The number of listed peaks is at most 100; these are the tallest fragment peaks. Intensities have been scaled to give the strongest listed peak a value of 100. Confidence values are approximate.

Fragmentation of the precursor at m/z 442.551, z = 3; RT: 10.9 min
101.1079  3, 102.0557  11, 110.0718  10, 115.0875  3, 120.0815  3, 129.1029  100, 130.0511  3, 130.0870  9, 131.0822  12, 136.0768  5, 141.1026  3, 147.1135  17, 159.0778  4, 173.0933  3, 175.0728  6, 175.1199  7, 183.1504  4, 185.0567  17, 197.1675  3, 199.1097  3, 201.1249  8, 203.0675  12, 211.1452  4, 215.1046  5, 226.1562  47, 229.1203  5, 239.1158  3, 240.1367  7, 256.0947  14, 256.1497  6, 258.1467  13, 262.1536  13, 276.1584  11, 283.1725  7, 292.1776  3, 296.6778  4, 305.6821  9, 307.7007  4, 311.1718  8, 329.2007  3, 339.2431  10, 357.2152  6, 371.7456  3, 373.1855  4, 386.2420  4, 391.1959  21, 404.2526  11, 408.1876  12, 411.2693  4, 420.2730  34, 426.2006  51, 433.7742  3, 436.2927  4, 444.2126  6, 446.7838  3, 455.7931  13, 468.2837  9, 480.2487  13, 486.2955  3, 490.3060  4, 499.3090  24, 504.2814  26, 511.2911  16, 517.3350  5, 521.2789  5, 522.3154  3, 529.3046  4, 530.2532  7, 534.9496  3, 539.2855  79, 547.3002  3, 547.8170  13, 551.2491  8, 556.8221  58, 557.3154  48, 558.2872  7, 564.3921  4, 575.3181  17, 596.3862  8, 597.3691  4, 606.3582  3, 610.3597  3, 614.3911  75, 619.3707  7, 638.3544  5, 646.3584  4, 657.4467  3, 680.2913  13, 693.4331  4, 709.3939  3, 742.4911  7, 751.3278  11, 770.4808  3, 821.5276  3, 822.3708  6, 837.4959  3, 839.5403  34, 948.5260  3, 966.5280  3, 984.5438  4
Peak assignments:
* 175.12 = y1 +R
* 262.15 = y2 +S
* 391.20 = y3 +E
* 504.28 = y4 +L
* 575.32 = y5 +A
* 646.36 = y6 +A
* 551.25 = b5
* 680.29 = b6 +E
* 751.33 = b7 +A
* 822.37 = b8 +A
* 373.19 = y3-H2O
* 558.29 = y5-NH3
* 199.11 = b2-NH3
* 101.11 = a1
* 102.06 = imm E
* 136.08 = imm Y
Peptide call: KSYGDEAALESR
P(correct): 0.90
Modified residues: none
Formula: C55H88N16O22
Monoisotopic mass: 1324.6259 Da
Matched intensity: 14%
Cleavages seen: 7 of 11
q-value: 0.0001
Species: Acididesulfobacillus acetoxydans
Neutral mass: 1324.631 Da
Further peaks fit a co-eluting peptide: EAKDLVDSAPKPIKEK, 4+, precursor 442.75. Ions: y1 147.11, y2 276.16, y3 404.25, b4 444.21, y4 517.34, y5 614.39, y6 742.49, y7 839.54

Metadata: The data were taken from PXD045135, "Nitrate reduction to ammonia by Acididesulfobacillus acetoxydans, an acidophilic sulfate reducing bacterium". The sample was prepared from Acididesulfobacillus acetoxydans. Recorded for this sample: strain: DSM 29876; material: cells; medium: anoxic basal medium with glycerol and yeast extract; time: mid-exponential phase; treatment: sulfate as electron acceptor (20 mM sulfate). The digest was prepared with trypsin. How were the spectra acquired? On Orbitrap Exploris 480, using HCD.